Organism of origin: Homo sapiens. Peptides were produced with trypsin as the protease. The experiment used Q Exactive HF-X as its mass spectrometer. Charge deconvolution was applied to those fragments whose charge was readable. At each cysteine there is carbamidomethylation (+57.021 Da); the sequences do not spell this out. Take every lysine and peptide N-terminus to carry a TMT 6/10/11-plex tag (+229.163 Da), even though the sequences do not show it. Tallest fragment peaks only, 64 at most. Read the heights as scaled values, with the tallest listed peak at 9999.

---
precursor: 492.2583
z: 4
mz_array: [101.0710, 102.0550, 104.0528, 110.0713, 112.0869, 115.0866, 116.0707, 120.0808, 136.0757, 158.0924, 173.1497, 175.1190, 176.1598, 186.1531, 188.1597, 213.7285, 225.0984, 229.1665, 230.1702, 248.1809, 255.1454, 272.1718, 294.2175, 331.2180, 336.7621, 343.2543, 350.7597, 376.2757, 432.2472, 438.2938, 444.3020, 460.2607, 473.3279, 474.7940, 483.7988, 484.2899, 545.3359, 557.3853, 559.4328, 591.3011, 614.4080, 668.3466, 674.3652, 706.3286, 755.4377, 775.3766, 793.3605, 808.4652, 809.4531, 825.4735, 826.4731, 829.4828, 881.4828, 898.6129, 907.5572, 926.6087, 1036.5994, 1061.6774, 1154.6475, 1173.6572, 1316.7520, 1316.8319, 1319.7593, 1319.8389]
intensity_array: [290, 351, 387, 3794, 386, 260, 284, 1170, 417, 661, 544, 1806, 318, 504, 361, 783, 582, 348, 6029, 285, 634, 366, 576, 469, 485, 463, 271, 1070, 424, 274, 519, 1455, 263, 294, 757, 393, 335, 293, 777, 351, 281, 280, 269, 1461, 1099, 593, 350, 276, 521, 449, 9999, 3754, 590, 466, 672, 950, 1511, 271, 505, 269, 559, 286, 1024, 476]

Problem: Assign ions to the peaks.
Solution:
  102.06 immonium E
  104.05 immonium M
  110.07 immonium H
  112.09 immonium R-NH3
  120.08 immonium F
  158.09 y1-NH3
  175.12 y1
  230.17 cleaved tag
  331.22 b1
  460.26 b2
  591.30 b3
  706.33 b4
  793.36 b5
  907.56 y5
  1036.60 y6
  1173.66 y7

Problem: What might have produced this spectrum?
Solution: TEMDSHEEKVFR (0.99)